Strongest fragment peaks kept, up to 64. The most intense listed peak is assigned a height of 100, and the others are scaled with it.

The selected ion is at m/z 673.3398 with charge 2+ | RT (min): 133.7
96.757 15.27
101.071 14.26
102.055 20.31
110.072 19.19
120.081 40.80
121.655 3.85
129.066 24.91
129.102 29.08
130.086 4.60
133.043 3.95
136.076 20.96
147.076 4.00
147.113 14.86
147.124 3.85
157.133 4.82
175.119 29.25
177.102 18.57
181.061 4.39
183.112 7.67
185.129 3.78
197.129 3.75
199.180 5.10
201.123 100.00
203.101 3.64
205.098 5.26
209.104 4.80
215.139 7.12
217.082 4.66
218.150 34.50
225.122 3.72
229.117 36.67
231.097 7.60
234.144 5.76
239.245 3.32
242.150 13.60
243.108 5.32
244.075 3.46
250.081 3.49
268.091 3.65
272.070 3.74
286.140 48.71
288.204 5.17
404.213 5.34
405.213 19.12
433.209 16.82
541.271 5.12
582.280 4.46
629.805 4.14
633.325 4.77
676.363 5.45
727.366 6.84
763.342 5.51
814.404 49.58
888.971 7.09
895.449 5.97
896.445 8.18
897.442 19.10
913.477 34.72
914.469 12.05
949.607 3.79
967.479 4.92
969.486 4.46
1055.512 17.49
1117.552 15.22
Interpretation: DIGFVSSVHADAK
Assignment confidence: near certain
Chemical formula: C59H92N16O20; Calculated monoisotopic mass: 1344.6674 Da; Error: -1.7 ppm; Matched intensity: 61%; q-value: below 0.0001; Neutral mass: 1344.665 Da; Stretches of unproven order: D1-I2, S7-V8, A10-D11
Assignments:
110.072	immonium H
120.081	immonium F
129.102	y1-H2O
130.086	y1-NH3
147.113	y1
177.102	internal GF-CO
201.123	a2
205.098	internal GF
209.104	internal HA
218.150	y2
229.117	b2
286.140	b3
404.213	y4
405.213	a4
433.209	b4
541.271	y5
727.366	y7
814.404	y8
895.449	y9-H2O
896.445	y9-NH3
913.477	y9
1117.552	y11

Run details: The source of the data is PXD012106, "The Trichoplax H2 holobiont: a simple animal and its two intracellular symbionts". The origin of the sample is Trichoplax sp. H2. Recorded for this sample: material: whole animals. Protein cleavage by trypsin. Instrument: Q Exactive; fragmentation: HCD.